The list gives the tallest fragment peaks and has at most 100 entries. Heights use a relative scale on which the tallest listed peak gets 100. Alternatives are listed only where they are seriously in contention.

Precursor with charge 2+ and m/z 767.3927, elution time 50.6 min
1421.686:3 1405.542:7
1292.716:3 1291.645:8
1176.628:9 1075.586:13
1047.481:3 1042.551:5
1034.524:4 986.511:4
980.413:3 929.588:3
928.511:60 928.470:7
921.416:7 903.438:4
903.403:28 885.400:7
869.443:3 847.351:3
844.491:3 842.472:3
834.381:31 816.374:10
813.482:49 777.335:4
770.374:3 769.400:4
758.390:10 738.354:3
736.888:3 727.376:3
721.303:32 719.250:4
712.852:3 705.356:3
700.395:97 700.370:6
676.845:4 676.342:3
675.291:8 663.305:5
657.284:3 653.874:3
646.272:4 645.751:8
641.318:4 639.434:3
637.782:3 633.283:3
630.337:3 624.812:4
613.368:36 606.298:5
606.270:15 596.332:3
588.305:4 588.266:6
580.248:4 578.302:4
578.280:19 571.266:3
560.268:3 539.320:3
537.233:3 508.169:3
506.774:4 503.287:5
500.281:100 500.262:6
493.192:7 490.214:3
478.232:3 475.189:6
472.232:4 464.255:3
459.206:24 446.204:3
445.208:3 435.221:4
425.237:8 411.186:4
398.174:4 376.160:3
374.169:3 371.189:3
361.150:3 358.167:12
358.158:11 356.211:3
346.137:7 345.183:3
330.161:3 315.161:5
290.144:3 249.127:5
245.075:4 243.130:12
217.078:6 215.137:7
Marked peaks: 215.137 [a2], 243.130 [b2], 245.075 [internal ED], 290.144 [y2], 330.161 [a3], 358.158 [b3], 459.206 [b4], 493.192 [internal EDTF], 500.281 [y4], 578.280 [a5], 588.266 [b5-H2O], 596.332 [y5-NH3], 606.270 [b5], 613.368 [y5], 700.395 [y6], 721.303 [b6], 758.390 [prec-H2O 2+], 813.482 [y7], 816.374 [b7-H2O], 834.381 [b7], 903.403 [b8-H2O], 921.416 [b8], 928.511 [y8], 1075.586 [y9], 1176.628 [y10], 1291.645 [y11]
Call: LEDTFDISIPLDR
Estimated confidence: 99%
Formula: C68H108N16O24
Calculated monoisotopic mass: 1532.7722 Da
Error: -0.9 ppm
Intensity explained: 66%
Bond coverage: 9 of 12
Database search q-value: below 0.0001
Source protein: Probable acyl carrier protein CCNA_01221 (CCNA_01221, A0A0H3C7L7)
Position in protein: 53-65
Organism: Caulobacter vibrioides
Specificity: one end was not made by the enzyme

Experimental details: Sample organism: Caulobacter vibrioides NA1000. Cleaved with trypsin. Instrument for these spectra: timsTOF Pro.